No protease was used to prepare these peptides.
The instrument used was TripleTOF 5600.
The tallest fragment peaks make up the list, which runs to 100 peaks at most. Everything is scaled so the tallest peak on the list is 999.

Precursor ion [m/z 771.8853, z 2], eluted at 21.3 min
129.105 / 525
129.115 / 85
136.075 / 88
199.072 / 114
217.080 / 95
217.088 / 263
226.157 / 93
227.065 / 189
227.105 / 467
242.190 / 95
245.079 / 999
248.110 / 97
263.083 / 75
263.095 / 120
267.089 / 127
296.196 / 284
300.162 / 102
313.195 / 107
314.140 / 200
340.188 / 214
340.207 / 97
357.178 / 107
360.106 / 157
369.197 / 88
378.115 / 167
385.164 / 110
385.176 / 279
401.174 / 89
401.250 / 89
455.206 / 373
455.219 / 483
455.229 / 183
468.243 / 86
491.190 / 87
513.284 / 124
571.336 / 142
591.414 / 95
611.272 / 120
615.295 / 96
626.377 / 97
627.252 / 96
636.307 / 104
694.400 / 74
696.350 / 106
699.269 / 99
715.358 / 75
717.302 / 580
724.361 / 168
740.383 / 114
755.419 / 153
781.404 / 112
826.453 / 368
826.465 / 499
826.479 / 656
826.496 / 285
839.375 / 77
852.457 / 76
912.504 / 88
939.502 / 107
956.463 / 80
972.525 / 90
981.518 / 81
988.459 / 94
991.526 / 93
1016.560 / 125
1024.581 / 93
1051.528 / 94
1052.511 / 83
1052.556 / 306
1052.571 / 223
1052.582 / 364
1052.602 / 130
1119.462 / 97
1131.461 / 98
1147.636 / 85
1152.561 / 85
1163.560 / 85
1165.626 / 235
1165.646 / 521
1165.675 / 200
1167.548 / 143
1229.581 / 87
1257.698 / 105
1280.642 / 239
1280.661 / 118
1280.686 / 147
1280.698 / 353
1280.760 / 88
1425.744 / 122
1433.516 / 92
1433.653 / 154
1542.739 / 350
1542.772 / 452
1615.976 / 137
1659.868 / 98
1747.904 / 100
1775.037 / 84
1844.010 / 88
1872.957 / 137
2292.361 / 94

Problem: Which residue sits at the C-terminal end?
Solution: That is aspartate (D).

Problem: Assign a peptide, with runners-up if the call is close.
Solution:
  LSLKPSEAPELDED (confidence 0.99)

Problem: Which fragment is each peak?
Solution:
m/z 245.079: y2-H2O
m/z 263.083: y2
m/z 296.196: b3-H2O
m/z 340.188: PEL internal
m/z 360.106: y3-H2O
m/z 378.115: y3
m/z 385.176: PSEA internal
m/z 455.219: PELD internal
m/z 491.190: y4
m/z 611.272: PSEAPE internal
m/z 615.295: y11²⁺
m/z 626.377: b6
m/z 696.350: b13-H2O²⁺
m/z 699.269: y6-H2O
m/z 715.358: y13²⁺
m/z 717.302: y6
m/z 755.419: b7
m/z 826.465: b8
m/z 1052.556: b10
m/z 1147.636: b11-H2O
m/z 1165.646: b11
m/z 1229.581: y11
m/z 1280.661: b12
m/z 1542.739: prec

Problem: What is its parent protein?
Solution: Lymphocyte-specific protein 1 (LSP1, P33241), residues 65 to 78.

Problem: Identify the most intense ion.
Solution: The peak at m/z 245.079 is the ion y2-H2O, which here means the last 2 residues (ED), charge 1+ after loss of water.